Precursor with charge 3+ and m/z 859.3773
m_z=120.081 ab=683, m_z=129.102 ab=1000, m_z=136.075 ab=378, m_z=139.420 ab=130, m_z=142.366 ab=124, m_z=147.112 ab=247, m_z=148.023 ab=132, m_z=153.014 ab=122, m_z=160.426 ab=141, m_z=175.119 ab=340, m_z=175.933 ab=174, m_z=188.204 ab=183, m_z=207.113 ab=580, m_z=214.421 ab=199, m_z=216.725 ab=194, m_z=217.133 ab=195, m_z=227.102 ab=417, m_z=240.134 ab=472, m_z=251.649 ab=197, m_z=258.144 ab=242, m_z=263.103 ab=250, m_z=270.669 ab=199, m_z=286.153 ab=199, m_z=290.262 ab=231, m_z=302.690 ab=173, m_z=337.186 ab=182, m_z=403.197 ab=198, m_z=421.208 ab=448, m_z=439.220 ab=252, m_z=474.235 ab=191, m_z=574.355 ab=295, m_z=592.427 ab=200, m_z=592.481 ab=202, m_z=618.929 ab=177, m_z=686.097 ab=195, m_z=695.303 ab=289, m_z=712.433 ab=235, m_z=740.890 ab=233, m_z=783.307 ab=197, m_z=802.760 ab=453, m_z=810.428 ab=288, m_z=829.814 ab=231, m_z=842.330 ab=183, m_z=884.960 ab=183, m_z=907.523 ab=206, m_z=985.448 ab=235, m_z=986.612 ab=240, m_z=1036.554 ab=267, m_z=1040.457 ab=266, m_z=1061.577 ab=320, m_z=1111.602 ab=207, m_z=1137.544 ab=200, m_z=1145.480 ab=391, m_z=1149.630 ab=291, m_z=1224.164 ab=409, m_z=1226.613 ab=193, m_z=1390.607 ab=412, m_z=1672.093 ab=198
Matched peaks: 120.08: immonium F | 129.10: y1-H2O | 136.08: immonium Y | 147.11: y1 | 240.13: b2-H2O | 258.14: b2 | 403.20: b3-H2O | 421.21: b3 | 439.22: y3 | 695.30: y11²⁺ | 985.45: y8 | 1040.46: b8 | 1145.48: y9
Sequence: EKYIEDFDFPFC(cam)DESSKYEK
Estimated probability: 0.90
Also possible: -
Elemental formula: C117H162N24O40S
Theoretical neutral mass: 2575.1101 Da
Bonds covered: 8 of 19
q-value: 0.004
Neutral mass: 2575.110 Da
Residues the ladder does not order: E1-K2, I4-D8, P10-F11, D13-K17, Y18-E19

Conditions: The protein sample was treated with trypsin for digestion. The instrument was Orbitrap Fusion.